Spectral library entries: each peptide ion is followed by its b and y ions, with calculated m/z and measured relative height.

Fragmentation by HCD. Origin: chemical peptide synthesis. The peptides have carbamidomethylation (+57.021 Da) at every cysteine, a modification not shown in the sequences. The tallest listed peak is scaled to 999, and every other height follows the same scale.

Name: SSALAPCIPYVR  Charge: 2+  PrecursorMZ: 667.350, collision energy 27
175.071(10)(b(2)+)  175.119(44)(y(1)+)  246.108(117)(b(3)+)  359.193(114)(b(4)+)  430.230(96)(b(5)+)  452.739(220)(y(7)++)
488.258(52)(y(8)++)  534.303(102)(y(4)+)  647.388(19)(y(5)+)  807.418(31)(y(6)+)  904.471(999)(y(7)+)  975.508(234)(y(8)+)
1088.592(31)(y(9)+)  1159.582(23)(b(11)+)

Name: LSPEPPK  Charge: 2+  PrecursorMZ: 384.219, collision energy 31
147.113(139)(y(1)+)  201.123(186)(b(2)+)  244.166(126)(y(2)+)  284.160(487)(y(5)++)  327.676(47)(y(6)++)  341.218(999)(y(3)+)
470.261(41)(y(4)+)  567.314(208)(y(5)+)  654.346(108)(y(6)+)

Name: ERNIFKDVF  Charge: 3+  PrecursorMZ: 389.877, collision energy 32
166.086(999)(y(1)+)  286.151(233)(b(2)+)  400.194(801)(b(3)+)  452.238(442)(b(7)++)  501.772(85)(b(8)++)  508.277(131)(y(4)+)
513.278(276)(b(4)+)  660.346(310)(b(5)+)  788.441(135)(b(6)+)  903.468(270)(b(7)+)

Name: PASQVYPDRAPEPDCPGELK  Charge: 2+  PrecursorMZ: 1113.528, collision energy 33
147.113(101)(y(1)+)  169.097(190)(b(2)+)  256.129(269)(b(3)+)  260.197(320)(y(2)+)  384.188(605)(b(4)+)  446.261(122)(y(4)+)
483.256(613)(b(5)+)  543.314(999)(y(5)+)  646.320(368)(b(6)+)  703.344(907)(y(6)+)  762.360(31)(b(14)++)  842.375(130)(b(15)++)
858.399(97)(b(8)+)  872.404(108)(y(15)++)  915.424(889)(y(8)+)  919.412(52)(b(17)++)  921.938(28)(y(16)++)  983.934(345)(b(18)++)
985.967(39)(y(17)++)  1014.500(168)(b(9)+)  1029.484(300)(y(18)++)  1040.476(158)(b(19)++)  1065.002(94)(y(19)++)  1085.537(284)(b(10)+)
1141.519(215)(y(10)+)  1212.557(103)(y(11)+)  1311.633(695)(b(12)+)  1368.658(211)(y(12)+)  1523.713(589)(b(14)+)  1580.737(344)(y(14)+)
1683.743(84)(b(15)+)  1743.801(44)(y(15)+)

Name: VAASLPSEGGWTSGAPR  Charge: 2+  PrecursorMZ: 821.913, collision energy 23
171.113(27)(b(2)+)  175.119(2)(y(1)+)  242.150(31)(b(3)+)  272.172(55)(y(2)+)  329.182(59)(b(4)+)  400.230(22)(y(4)+)
442.266(271)(b(5)+)  487.262(25)(y(5)+)  539.319(6)(b(6)+)  588.310(33)(y(6)+)  601.283(298)(y(12)++)  626.351(4)(b(7)+)
657.826(69)(y(13)++)  701.341(27)(y(14)++)  736.860(62)(y(15)++)  755.393(16)(b(8)+)  772.379(16)(y(16)++)  774.389(15)(y(7)+)
812.415(20)(b(9)+)  831.411(21)(y(8)+)  869.436(5)(b(10)+)  888.432(87)(y(9)+)  1017.475(20)(y(10)+)  1055.516(9)(b(11)+)
1104.507(33)(y(11)+)  1156.563(7)(b(12)+)  1201.560(999)(y(12)+)  1243.595(4)(b(13)+)  1300.617(4)(b(14)+)  1314.644(39)(y(13)+)
1371.654(21)(b(15)+)  1401.676(23)(y(14)+)  1472.713(10)(y(15)+)

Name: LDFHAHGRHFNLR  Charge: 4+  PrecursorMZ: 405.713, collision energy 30
175.119(192)(y(1)+)  229.118(59)(b(2)+)  343.690(19)(y(5)++)  369.869(17)(y(9)+++)  402.246(53)(y(3)+)  415.555(679)(y(10)+++)
450.252(170)(y(7)++)  464.578(223)(y(11)+++)  502.920(370)(y(12)+++)  518.781(543)(y(8)++)  549.314(57)(y(4)+)  554.300(999)(y(9)++)
584.283(62)(b(5)+)  622.829(321)(y(10)++)  686.373(74)(y(5)+)

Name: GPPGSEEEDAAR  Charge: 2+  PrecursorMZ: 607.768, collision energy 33
155.081(370)(b(2)+)  175.119(49)(y(1)+)  252.134(43)(b(3)+)  309.156(32)(b(4)+)  317.193(75)(y(3)+)  432.220(35)(y(4)+)
530.731(168)(y(10)++)  561.263(46)(y(5)+)  579.257(189)(y(11)++)  690.305(83)(y(6)+)  819.348(51)(y(7)+)  906.380(57)(y(8)+)
963.401(203)(y(9)+)  1060.454(999)(y(10)+)

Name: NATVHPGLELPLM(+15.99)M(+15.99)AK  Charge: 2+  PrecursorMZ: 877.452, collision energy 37
147.113(261)(y(1)+)  186.087(489)(b(2)+)  218.150(271)(y(2)+)  287.135(424)(b(3)+)  365.185(200)(y(3)+)  386.203(192)(b(4)+)
460.235(103)(b(9)++)  523.262(999)(b(5)+)  565.304(61)(b(11)++)  722.358(441)(y(6)+)  790.421(79)(b(8)+)  919.463(524)(b(9)+)
1032.547(714)(b(10)+)  1231.642(222)(y(11)+)  1242.684(216)(b(12)+)

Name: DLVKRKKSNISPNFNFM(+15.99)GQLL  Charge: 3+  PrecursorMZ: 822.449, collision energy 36
132.102(288)(y(1)+)  229.118(256)(b(2)+)  245.186(611)(y(2)+)  328.187(48)(b(3)+)  434.790(65)(b(7)++)  535.327(92)(b(9)++)
591.870(283)(b(10)++)  612.383(118)(b(5)+)  635.385(626)(b(11)++)  683.912(66)(b(12)++)  740.478(62)(b(6)+)  740.933(443)(b(13)++)
814.468(526)(b(14)++)  868.573(69)(b(7)+)  871.489(999)(b(15)++)  945.023(527)(b(16)++)  1018.541(75)(b(17)++)  1047.052(110)(b(18)++)
1111.081(151)(b(19)++)  1182.732(54)(b(10)+)  1269.764(95)(b(11)+)

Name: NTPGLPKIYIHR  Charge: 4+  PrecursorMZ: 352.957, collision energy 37
175.119(999)(y(1)+)  294.666(33)(y(4)++)  309.524(70)(y(7)+++)  312.178(226)(y(2)+)  351.208(27)(y(5)++)  415.256(68)(y(6)++)
425.262(186)(y(3)+)  463.782(44)(y(7)++)  588.325(386)(y(4)+)  701.409(282)(y(5)+)  829.504(86)(y(6)+)  926.557(40)(y(7)+)

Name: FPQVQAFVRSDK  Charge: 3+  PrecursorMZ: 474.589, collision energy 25
147.113(65)(y(1)+)  245.128(127)(b(2)+)  302.674(9)(y(5)++)  349.172(8)(y(3)+)  373.187(35)(b(3)+)  376.208(32)(y(6)++)
411.727(58)(y(7)++)  472.255(40)(b(4)+)  475.756(126)(y(8)++)  505.273(27)(y(4)+)  525.291(295)(y(9)++)  537.298(6)(b(9)++)
580.814(329)(b(10)++)  589.320(644)(y(10)++)  600.314(21)(b(5)+)  604.341(59)(y(5)+)  637.846(999)(y(11)++)  671.351(44)(b(6)+)
751.410(55)(y(6)+)  818.420(7)(b(7)+)  822.447(63)(y(7)+)  950.505(55)(y(8)+)  1049.574(28)(y(9)+)

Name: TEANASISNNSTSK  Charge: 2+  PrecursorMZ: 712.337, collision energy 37
147.113(52)(y(1)+)  231.098(999)(b(2)+)  234.145(115)(y(2)+)  302.135(234)(b(3)+)  335.193(138)(y(3)+)  369.175(24)(y(7)++)
416.178(82)(b(4)+)  422.225(190)(y(4)+)  487.215(110)(b(5)+)  536.267(157)(y(5)+)  574.247(8)(b(6)+)  650.310(206)(y(6)+)
737.342(829)(y(7)+)  850.427(343)(y(8)+)  937.458(592)(y(9)+)  1008.496(254)(y(10)+)  1122.539(152)(y(11)+)  1193.576(155)(y(12)+)

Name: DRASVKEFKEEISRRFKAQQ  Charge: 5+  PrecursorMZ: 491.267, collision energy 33
147.076(710)(y(1)+)  215.606(12)(b(4)++)  272.135(96)(b(2)+)  329.188(32)(b(6)++)  343.172(90)(b(3)+)  354.529(21)(b(9)+++)
378.556(70)(y(9)+++)  389.222(18)(y(6)++)  393.709(460)(b(7)++)  397.544(79)(b(10)+++)  421.570(56)(y(10)+++)  430.204(697)(b(4)+)
440.558(20)(b(11)+++)  467.243(184)(b(8)++)  478.253(68)(b(12)+++)  507.283(76)(y(12)+++)  529.273(999)(b(5)+)  531.291(248)(b(9)++)
556.306(211)(y(13)+++)  567.331(98)(y(9)++)  595.812(64)(b(10)++)  599.320(169)(y(14)+++)  621.336(40)(y(5)+)  631.852(147)(y(10)++)
642.018(112)(y(15)+++)  657.368(318)(b(6)+)  660.353(72)(b(16)+++)  696.373(172)(y(11)++)  760.421(116)(y(12)++)  769.417(30)(b(19)+++)
786.410(102)(b(7)+)  833.955(76)(y(13)++)  898.476(41)(y(14)++)

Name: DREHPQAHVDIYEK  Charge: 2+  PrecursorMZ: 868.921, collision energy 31
147.113(126)(y(1)+)  272.135(33)(b(2)+)  276.155(197)(y(2)+)  401.178(67)(b(3)+)  439.219(422)(y(3)+)  486.226(113)(b(8)++)
535.760(117)(b(9)++)  538.237(476)(b(4)+)  552.303(396)(y(4)+)  593.273(999)(b(10)++)  649.815(568)(b(11)++)  667.330(295)(y(5)+)
731.347(445)(b(12)++)  763.348(107)(b(6)+)  766.398(182)(y(6)+)  795.868(954)(b(13)++)  811.408(504)(y(13)++)  834.385(261)(b(7)+)
903.457(136)(y(7)+)  971.444(190)(b(8)+)  974.494(129)(y(8)+)  1070.513(336)(b(9)+)  1185.540(612)(b(10)+)  1199.605(246)(y(10)+)
1298.624(186)(b(11)+)